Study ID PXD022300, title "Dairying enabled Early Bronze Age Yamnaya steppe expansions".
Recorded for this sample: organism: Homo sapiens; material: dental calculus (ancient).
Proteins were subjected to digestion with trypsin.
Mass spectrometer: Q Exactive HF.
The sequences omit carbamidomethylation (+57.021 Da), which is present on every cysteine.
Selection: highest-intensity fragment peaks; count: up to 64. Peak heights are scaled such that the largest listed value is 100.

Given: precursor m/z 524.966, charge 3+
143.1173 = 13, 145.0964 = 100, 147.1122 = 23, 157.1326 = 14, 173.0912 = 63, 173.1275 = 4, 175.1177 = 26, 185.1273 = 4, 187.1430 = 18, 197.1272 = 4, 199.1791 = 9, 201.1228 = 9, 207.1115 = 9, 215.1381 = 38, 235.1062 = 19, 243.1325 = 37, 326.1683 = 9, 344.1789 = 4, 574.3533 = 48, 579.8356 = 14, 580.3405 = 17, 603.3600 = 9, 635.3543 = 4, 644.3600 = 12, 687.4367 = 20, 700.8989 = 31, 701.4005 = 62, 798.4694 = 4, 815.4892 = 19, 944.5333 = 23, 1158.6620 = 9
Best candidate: TALETLEQLGELKK
How sure: 99%
Close rivals: -
Elemental formula: C69H121N17O24
Theoretical neutral mass: 1571.8770 Da
Bonds covered: 8 of 13
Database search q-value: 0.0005
Neutral mass: 1571.876 Da
Order not shown by the fragments: T1-A2, T5-L6, G10-K13
Ions assigned: a2 (145.0964); b2 (173.0912); y5 (574.3533); internal-TL (215.1381); internal-LE (243.1325); y12^2 (700.8989); y8 (944.5333); y1 (147.1122); y6 (687.4367); y7 (815.4892); internal-TL-CO (187.1430); y10^2+i (580.3405); internal-AL-CO (157.1326); y10^2 (579.8356); y11^2 (644.3600); y10 (1158.6620); internal-LET-H2O (326.1683); internal-LET (344.1789); internal-TL-H2O (197.1272); y11-H2O^2 (635.3543); internal-AL (185.1273); y7-NH3 (798.4694)